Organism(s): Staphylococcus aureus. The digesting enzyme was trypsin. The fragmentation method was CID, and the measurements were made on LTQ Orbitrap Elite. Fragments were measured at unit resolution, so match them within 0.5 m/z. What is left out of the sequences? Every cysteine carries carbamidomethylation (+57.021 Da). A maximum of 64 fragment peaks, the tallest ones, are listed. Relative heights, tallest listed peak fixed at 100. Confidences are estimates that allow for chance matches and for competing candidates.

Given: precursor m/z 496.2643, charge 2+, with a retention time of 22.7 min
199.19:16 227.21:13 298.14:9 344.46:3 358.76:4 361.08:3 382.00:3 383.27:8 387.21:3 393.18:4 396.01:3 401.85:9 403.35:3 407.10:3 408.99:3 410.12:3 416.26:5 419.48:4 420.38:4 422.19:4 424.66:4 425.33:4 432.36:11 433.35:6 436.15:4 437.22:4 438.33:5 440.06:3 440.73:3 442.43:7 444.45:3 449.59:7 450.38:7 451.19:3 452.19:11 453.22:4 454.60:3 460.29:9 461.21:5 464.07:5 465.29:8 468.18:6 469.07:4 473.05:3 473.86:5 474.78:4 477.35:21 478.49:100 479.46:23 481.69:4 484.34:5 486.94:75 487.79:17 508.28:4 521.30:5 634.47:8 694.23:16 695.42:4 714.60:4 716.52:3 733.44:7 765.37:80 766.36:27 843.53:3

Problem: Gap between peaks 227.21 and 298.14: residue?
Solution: The step is 70.93; alanine (A) has residue mass 71.04 and matches it.

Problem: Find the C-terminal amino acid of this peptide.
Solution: Arginine (R)

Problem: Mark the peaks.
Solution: 199.19 (a2), 227.21 (b2), 298.14 (b3), 484.34 (b5), 486.94 (p-H2O++), 508.28 (y4), 694.23 (y6), 695.42 (y6 isotope), 765.37 (y7), 766.36 (y7 isotope)

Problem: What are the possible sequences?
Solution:
#1 IIAGEFGER | very high

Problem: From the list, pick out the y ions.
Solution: y4, y6 and y7.